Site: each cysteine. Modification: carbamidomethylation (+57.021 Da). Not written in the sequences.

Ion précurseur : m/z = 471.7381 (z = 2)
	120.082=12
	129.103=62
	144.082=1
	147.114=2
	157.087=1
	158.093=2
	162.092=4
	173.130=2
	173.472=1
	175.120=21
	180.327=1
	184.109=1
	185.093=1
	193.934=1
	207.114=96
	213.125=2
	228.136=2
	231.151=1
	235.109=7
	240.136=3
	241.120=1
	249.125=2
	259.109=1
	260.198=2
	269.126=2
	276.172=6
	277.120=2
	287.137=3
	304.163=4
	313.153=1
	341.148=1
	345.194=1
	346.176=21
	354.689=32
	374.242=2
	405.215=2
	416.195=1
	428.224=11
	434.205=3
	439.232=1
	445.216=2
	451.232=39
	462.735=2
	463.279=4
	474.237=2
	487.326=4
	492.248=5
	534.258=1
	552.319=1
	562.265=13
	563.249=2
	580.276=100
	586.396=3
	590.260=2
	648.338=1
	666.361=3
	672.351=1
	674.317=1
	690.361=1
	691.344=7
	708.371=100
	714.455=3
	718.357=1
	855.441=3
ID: SFKEFER
Probability: 99%
Modifications: none | Molecular formula: C43H63N11O13 | Mass error: +1.0 ppm | Explained intensity: 80% | Protein: Glutamate synthase (NADPH) large chain (KsCSTR_24380, Q1Q3W5) | Protein positions: 266-272 | Organism: Kuenenia stuttgartiensis | Observed mass: 941.462 Da
Annotated peaks:
* 120.082 = imm. F
* 158.093 = y1-NH3
* 175.120 = y1
* 207.114 = a2
* 235.109 = b2
* 249.125 = internal EF-CO
* 259.109 = internal EF-H2O
* 276.172 = internal FK
* 277.120 = internal EF
* 287.137 = y2-NH3
* 304.163 = y2
* 345.194 = b3-H2O
* 346.176 = b3-NH3
* 354.689 = y5^2+
* 405.215 = internal FKE
* 428.224 = y6^2+
* 434.205 = y3-NH3
* 451.232 = y3
* 462.735 = prec-H2O^2+
* 474.237 = b4-H2O
* 492.248 = b4
* 534.258 = internal KEFE
* 562.265 = y4-H2O
* 563.249 = y4-NH3
* 580.276 = y4
* 690.361 = y5-H2O
* 691.344 = y5-NH3
* 708.371 = y5
* 855.441 = y6

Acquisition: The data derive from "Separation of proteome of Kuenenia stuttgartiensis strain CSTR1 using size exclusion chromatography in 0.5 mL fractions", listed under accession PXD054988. The sample under study is from Candidatus Kuenenia stuttgartensis. The sample: run type: fraction series; strain: CSTR1; material: cell extract; extract: size exclusion fraction F4 (0.5 mL); fraction: F4. Proteins were proteolysed with trypsin. Instrument: Orbitrap Fusion; fragmentation: HCD.